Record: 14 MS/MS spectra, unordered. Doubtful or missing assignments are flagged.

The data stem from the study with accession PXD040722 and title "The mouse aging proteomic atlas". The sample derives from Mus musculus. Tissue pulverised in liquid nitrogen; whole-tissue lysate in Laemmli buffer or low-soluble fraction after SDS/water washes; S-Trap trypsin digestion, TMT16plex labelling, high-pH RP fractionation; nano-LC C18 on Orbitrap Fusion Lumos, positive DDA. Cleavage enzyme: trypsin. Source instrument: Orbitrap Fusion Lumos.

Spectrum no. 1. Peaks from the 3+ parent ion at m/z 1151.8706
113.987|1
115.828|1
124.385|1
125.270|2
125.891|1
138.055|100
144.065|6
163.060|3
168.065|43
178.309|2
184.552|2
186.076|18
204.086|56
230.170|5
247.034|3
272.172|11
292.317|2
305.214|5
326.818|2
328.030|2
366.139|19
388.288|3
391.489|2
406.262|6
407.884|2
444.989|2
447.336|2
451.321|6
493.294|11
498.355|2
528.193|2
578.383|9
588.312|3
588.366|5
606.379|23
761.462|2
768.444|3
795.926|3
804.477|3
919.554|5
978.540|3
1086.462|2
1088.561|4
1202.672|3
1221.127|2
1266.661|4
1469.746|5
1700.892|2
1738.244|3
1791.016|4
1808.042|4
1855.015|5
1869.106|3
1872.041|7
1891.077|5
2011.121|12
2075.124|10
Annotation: no assignments
Rank 1: unassigned

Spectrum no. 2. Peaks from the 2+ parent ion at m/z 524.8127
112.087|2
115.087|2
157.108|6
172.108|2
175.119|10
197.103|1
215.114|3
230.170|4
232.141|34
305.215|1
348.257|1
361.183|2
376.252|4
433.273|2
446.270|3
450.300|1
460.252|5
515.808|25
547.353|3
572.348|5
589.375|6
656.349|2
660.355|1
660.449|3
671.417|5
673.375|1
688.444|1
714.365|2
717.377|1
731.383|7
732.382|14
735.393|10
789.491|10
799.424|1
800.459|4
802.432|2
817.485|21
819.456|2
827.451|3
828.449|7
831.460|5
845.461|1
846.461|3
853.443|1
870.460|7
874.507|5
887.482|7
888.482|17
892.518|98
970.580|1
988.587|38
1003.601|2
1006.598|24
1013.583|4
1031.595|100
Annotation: imm. R-NH3 at 112.087 | y1-H2O at 157.108 | y1 at 175.119 | y2-NH3 at 215.114 | y2 at 232.141 | whole tag at 305.215 | a1 at 348.257 | y3 at 361.183 | b1 at 376.252 | b2 at 433.273 | y4 at 460.252 | parent-H2O^2+ at 515.808 | b3-NH3 at 572.348 | b3 at 589.375 | y6-NH3 at 656.349 | a4 at 660.449 | b4-NH3 at 671.417 | y6 at 673.375 | b4 at 688.444 | a5 at 789.491 | b5-NH3 at 800.459 | b5 at 817.485 | b6 at 874.507
Rank 1: [TMTpro]-AGRVEGR
Estimated probability: 90%
Next best: none
Modified residues: a TMTpro tag on the N-terminus

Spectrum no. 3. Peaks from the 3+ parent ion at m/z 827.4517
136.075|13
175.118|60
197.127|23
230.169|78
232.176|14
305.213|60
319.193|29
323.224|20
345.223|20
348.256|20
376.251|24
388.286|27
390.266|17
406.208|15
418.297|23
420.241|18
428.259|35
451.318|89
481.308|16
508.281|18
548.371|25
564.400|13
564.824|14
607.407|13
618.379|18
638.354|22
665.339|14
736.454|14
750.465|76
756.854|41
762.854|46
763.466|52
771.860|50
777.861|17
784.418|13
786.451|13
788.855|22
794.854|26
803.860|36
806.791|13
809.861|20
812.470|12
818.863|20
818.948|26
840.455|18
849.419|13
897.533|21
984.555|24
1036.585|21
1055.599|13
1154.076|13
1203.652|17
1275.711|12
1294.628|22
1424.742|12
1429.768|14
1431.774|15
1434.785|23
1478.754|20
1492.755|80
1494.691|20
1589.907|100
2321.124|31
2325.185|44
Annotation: no assignments
Rank 1: unknown

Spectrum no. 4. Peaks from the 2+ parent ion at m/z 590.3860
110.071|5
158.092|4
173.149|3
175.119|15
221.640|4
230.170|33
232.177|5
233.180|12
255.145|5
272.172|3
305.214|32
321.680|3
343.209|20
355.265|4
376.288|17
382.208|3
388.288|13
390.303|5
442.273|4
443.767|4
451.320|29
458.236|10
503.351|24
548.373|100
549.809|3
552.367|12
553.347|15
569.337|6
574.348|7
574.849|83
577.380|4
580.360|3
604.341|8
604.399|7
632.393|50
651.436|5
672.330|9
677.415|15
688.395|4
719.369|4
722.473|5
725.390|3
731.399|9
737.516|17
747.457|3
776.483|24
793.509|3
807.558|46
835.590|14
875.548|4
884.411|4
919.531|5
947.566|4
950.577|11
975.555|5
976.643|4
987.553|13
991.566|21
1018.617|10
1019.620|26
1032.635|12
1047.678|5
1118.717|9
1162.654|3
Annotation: no assignments
Rank 1: not identified

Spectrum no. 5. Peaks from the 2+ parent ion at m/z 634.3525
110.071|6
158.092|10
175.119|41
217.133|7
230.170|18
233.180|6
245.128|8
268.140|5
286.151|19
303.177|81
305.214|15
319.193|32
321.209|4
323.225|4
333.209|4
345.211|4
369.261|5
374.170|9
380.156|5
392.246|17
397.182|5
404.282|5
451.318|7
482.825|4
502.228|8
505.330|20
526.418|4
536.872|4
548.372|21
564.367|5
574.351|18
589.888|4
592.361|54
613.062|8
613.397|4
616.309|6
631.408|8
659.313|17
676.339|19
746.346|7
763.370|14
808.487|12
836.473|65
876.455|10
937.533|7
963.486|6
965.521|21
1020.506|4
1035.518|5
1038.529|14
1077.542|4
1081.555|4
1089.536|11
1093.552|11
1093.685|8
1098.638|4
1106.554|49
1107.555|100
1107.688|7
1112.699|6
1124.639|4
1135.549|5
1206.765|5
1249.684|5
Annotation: no assignments
Rank 1: not identified

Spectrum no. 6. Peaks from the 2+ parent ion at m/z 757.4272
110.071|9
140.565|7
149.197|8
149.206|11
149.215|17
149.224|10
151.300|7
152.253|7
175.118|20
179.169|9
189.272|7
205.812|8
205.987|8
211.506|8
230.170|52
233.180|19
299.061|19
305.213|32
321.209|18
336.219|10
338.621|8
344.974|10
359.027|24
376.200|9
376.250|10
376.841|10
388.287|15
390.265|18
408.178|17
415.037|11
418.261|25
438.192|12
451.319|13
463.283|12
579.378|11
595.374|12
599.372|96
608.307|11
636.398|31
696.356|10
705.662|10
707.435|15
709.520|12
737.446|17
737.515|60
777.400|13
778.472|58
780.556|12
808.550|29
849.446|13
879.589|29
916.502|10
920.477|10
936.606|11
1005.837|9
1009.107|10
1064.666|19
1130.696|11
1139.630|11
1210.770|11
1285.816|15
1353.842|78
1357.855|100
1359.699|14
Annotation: no assignments
Rank 1: none found

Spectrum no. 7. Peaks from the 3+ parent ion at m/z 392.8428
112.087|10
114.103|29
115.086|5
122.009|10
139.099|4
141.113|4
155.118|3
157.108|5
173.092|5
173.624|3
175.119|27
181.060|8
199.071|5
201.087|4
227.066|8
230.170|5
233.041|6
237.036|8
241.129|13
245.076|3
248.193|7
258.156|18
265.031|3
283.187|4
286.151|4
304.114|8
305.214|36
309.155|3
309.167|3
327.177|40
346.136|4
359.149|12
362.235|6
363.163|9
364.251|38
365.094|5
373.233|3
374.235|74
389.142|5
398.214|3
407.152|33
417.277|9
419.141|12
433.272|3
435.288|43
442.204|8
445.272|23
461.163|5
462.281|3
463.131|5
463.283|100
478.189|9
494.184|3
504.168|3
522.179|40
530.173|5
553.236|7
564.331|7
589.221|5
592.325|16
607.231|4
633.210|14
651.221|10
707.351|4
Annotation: no assignments
Rank 1: unassigned

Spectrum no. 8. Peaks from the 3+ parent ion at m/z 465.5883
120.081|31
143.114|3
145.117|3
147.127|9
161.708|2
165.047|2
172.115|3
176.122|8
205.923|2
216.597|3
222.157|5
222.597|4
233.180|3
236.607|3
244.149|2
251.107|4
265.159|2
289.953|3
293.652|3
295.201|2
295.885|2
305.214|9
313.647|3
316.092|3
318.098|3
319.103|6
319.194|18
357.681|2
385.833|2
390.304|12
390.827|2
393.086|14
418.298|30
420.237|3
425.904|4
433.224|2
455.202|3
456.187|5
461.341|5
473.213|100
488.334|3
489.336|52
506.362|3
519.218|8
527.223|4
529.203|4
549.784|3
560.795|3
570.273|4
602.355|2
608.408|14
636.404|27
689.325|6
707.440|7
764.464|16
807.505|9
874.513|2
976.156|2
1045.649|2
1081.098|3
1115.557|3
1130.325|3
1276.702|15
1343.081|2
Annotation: no assignments
Rank 1: unknown

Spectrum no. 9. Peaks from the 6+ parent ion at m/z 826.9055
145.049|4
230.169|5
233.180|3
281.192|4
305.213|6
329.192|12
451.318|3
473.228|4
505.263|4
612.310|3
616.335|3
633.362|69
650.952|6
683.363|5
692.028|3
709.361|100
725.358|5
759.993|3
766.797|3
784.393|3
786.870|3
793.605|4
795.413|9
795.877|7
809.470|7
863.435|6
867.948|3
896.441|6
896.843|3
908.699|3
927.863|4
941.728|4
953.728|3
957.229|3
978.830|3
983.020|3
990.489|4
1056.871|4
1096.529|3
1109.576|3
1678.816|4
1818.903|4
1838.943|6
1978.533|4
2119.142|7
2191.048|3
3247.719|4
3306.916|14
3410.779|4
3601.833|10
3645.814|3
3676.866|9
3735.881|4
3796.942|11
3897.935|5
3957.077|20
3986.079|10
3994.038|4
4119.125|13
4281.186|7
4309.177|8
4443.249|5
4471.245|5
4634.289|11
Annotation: no assignments
Rank 1: no confident match

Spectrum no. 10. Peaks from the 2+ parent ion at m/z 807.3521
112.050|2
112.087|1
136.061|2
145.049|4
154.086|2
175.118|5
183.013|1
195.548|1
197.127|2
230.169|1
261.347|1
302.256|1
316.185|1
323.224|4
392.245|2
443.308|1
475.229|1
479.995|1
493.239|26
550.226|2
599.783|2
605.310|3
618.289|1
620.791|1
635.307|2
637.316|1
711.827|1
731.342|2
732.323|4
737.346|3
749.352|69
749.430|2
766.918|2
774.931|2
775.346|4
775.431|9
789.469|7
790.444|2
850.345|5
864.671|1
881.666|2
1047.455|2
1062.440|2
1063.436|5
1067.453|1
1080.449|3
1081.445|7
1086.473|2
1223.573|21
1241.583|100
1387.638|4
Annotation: no assignments
Rank 1: no confident match

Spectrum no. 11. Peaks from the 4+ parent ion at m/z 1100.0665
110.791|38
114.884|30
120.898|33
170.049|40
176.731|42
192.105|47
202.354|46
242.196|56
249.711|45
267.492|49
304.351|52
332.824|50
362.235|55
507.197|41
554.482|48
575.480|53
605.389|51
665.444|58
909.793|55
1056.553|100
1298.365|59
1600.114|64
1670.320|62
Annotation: no assignments
Rank 1: unassigned

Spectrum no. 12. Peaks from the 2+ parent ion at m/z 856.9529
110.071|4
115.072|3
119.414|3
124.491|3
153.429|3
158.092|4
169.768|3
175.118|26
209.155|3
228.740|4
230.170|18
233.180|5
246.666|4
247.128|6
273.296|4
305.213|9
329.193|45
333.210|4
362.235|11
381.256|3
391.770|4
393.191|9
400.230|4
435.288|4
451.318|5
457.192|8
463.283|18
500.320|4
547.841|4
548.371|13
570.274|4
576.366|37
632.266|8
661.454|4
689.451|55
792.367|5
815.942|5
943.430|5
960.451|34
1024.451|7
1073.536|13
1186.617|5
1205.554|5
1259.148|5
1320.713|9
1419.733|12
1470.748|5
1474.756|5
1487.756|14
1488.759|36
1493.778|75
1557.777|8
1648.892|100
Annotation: y1-NH3 at 158.092 | y1 at 175.118 | whole tag at 305.213 | y3-CH4SO at 329.193 | b1 at 362.235 | y3 at 393.191 | a2 at 435.288 | b2 at 463.283 | a3 at 548.371 | b3 at 576.366 | internal PASNFD at 632.266 | a4 at 661.454 | b4 at 689.451 | y7-CH4SO at 792.367 | y9-CH4SO at 960.451 | y9 at 1024.451 | y10-CH4SO at 1073.536 | y11-CH4SO at 1186.617 | b10 at 1320.713
Rank 1: [TMTpro]-GTILPASNFDAM[Oxidation]R
Estimated probability: 70%
Next best: another sequence or form (30%)

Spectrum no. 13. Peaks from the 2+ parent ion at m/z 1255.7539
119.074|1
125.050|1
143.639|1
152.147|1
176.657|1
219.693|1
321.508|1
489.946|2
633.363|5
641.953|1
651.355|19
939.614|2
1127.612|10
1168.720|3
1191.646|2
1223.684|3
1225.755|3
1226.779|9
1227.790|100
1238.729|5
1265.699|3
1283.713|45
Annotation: no assignments
Rank 1: no confident match

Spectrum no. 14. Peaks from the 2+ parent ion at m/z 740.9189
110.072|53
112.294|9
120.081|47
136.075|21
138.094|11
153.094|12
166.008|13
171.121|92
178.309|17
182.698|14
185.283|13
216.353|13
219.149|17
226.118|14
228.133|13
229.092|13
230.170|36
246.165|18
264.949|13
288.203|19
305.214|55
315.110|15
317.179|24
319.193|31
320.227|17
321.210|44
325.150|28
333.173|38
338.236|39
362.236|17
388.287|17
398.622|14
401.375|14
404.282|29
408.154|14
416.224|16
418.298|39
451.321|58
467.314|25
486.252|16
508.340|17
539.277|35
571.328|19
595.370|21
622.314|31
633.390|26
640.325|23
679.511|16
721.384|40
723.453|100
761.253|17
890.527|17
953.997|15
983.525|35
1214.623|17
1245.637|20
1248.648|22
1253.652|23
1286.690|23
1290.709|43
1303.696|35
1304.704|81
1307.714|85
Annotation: no assignments
Rank 1: no peptide assigned